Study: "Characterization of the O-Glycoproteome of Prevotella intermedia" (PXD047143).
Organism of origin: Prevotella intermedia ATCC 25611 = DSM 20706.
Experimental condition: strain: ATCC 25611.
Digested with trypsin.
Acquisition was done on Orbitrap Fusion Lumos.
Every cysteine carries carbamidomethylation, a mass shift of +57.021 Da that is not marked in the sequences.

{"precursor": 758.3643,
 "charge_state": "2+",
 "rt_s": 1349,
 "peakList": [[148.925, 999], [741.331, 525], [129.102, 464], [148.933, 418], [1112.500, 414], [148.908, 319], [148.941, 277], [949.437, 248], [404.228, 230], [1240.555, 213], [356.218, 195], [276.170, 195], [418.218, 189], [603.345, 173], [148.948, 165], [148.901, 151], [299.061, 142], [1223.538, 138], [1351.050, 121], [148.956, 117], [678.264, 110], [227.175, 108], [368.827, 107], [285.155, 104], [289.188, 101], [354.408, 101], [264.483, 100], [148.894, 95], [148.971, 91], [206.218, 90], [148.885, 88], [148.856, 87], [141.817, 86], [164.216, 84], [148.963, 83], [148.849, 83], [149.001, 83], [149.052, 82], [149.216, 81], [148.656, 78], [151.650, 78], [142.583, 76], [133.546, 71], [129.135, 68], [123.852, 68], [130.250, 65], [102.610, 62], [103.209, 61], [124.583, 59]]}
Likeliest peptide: FKQYGCEVQTQK
Confidence: high
Modified residues: only the fixed ones
Elemental formula: C66H102N18O21S
Theoretical neutral mass: 1514.7188 Da
Intensity explained: 25%
Bond coverage: 4 of 11
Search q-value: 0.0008
Neutral mass: 1514.714 Da
Identified fragments: 129.102 is y1-H2O; 276.170 is b2; 404.228 is b3; 603.345 is y5; 949.437 is y8; 1112.500 is y9; 1223.538 is b10-H2O; 1240.555 is y10